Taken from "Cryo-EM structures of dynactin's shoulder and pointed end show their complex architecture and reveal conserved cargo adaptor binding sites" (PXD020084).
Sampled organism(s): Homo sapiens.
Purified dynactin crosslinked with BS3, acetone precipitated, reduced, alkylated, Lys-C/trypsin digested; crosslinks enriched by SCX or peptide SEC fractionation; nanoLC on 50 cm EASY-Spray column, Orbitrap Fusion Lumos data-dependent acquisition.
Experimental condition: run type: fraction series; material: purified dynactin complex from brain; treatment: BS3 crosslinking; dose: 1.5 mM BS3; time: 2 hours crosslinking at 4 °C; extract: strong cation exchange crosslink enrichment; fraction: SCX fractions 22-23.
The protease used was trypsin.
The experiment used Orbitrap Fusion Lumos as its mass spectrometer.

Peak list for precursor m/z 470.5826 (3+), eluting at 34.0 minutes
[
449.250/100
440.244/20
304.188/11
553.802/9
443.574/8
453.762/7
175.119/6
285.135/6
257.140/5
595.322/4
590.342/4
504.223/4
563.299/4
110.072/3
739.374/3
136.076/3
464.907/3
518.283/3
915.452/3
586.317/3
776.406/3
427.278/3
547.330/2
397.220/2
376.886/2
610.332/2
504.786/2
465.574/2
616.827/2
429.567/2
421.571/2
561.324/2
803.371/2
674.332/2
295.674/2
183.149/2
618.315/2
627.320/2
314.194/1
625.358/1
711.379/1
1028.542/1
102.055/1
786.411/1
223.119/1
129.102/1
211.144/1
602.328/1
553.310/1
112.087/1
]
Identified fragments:
175.119  y_1+
304.188  y_4++
397.220  y_6++
453.762  y_7++
518.283  y_8++
553.802  y_9++
421.571  y_10+++
504.223  b_4+
674.332  b_6+
803.371  b_7+
618.315  b_10++
314.194  y_2-NH3+
427.278  y_3-NH3+
590.342  y_4-NH3+
295.674  y_4-NH3++
776.406  y_6-NH3+
553.310  b_5-CH4SO+
610.332  b_6-CH4SO+
739.374  b_7-CH4SO+
449.250  parent-CH4SO+++
464.907  parent-NH3+++
102.055  imm E
112.087  imm R-NH3
136.076  imm Y
Interpretation: M(+15.99)RAELGEYIRR - firm
Modifications: oxidation on M1 | Calculated mass: 1408.7245 Da | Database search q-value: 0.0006 | From protein: Cytoplasmic dynein 1 heavy chain 1 (DYNC1H1, Q14204) | Taxon: Homo sapiens | Stretches of unproven order: Y8-R10